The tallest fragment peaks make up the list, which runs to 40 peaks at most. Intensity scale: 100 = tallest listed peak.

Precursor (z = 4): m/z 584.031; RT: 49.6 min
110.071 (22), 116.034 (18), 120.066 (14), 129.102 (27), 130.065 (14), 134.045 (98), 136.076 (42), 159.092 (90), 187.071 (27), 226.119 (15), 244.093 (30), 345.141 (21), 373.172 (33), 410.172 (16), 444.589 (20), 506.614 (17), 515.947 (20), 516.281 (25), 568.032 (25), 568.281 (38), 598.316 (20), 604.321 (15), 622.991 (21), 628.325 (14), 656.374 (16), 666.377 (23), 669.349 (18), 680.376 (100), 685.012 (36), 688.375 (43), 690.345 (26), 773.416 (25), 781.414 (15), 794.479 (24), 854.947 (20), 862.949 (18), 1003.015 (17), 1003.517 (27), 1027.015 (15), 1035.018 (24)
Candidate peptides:
1. TAM[Oxidation]FRRKAFLHWYTGEGMD (50%)
2. TAMFRRKAFLHWYTGEGM[Oxidation]D (40%)
Localization is not certain.
Observed mass: 2332.095 Da
Peak annotations under the best match: 110.071 = immonium H | 116.034 = y1-18 | 134.045 = y1 | 136.076 = immonium Y | 159.092 = immonium W | 244.093 = int(GEG) | 345.141 = int(TGEG) | 568.032 = precursor-64^4+ | 568.281 = precursor-64^4+ isotope | 628.325 = b15^3+ | 688.375 = b11^2+ | 690.345 = b17^3+ | 781.414 = b12^2+ | 862.949 = b13^2+ | 1035.018 = b17^2+

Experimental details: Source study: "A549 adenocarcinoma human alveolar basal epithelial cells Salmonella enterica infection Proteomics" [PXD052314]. The study's record names Escherichia coli and Homo sapiens. Conditions of this sample: strain: A549; material: cells. Was there a digestion step? No, the peptides were measured without protease treatment. Instrument: Orbitrap Exploris 480, HCD.